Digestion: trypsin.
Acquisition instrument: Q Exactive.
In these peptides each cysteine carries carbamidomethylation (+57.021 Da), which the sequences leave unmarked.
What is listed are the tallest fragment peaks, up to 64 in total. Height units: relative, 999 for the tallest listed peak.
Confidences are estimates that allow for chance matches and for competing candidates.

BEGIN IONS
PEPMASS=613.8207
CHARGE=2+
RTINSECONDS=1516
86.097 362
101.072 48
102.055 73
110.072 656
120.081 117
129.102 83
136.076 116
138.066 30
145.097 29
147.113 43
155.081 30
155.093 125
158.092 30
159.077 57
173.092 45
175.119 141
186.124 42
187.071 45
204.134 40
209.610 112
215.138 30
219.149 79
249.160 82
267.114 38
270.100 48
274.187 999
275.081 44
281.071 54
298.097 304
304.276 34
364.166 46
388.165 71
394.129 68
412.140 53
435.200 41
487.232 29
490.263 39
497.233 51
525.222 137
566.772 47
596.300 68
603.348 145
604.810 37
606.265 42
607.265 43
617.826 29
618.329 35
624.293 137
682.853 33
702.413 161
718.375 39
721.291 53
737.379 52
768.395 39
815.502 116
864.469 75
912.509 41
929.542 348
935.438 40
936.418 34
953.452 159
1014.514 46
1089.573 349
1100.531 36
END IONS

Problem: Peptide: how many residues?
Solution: It contains 10 residues.

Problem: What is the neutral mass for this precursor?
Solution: 1225.627 Da, where the mass equals 2 times (m/z − 1.00728).

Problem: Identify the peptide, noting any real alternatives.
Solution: HCNLVLTDVR
Probability correct: 0.99
Next best: none close

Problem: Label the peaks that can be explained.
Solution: 86.097 immonium L/I, 110.072 immonium H, 158.092 y1-NH3, 175.119 y1, 215.138 int(LT), 270.100 a2, 274.187 y2, 275.081 int(CN), 298.097 b2, 388.165 int(CNL), 394.129 b3-H2O, 412.140 b3, 487.232 int(CNLV), 490.263 y4, 497.233 a4, 525.222 b4, 596.300 a5, 603.348 y5, 604.810 parent-H2O++, 607.265 b5-NH3, 624.293 b5, 702.413 y6, 737.379 b6, 815.502 y7, 912.509 y8-NH3, 929.542 y8, 935.438 b8-H2O, 936.418 b8-NH3, 953.452 b8, 1089.573 y9

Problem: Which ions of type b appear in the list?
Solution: b2, b3, b4, b5, b6 and b8.